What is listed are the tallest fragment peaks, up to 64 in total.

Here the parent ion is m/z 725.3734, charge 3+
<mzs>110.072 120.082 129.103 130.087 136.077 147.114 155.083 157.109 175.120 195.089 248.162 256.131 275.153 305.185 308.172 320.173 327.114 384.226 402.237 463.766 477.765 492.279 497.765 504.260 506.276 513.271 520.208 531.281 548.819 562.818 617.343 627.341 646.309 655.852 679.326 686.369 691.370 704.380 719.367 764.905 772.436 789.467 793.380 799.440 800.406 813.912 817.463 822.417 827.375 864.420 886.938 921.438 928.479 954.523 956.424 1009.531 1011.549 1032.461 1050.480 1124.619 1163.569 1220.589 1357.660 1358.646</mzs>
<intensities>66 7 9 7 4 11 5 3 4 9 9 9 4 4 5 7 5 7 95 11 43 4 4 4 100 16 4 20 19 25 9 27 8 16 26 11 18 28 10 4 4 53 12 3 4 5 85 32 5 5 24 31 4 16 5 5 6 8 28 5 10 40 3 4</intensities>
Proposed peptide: RYPSLSIHGIEGAFDEPGTK
Probability: 0.99
Elemental formula: C97H148N26O31
Precursor mass error: +8.3 ppm
Backbone bonds with an ion: 17 of 19
Protein match: Beta-Ala-His dipeptidase (CNDP1, Q96KN2)
Protein's organism: Homo sapiens
Residues the ladder does not order: R1-Y2, P3-S4
Fragment annotation: 147.114: y(1), 248.162: y(2), 305.185: y(3), 402.237: y(4), 531.281: y(5), 646.309: y(6), 793.380: y(7), 864.420: y(8), 921.438: y(9), 1050.480: y(10), 1163.569: y(11), 1220.589: y(12), 1357.660: y(13), 679.326: y(13)²⁺, 320.173: b(2), 504.260: b(4), 617.343: b(5), 704.380: b(6), 817.463: b(7), 954.523: b(8), 477.765: b(8)²⁺, 1011.549: b(9), 506.276: b(9)²⁺, 562.818: b(10)²⁺, 627.341: b(11)²⁺, 655.852: b(12)²⁺, 691.370: b(13)²⁺, 764.905: b(14)²⁺, 822.417: b(15)²⁺, 886.938: b(16)²⁺, 129.103: y(1)-H2O, 130.087: y(1)-NH3, 384.226: y(4)-H2O, 513.271: y(5)-H2O, 686.369: b(6)-H2O, 497.765: b(9)-NH3²⁺, 813.912: b(15)-NH3²⁺, 789.467: a(7), 719.367: p-H2O³⁺, 155.083: internal-PG, 195.089: internal-HG, 256.131: internal-PGT, 308.172: internal-IHG, 110.072: imm. H, 120.082: imm. F, 136.077: imm. Y

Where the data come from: This sample is of Homo sapiens origin. The technique used to fragment the peptides was HCD.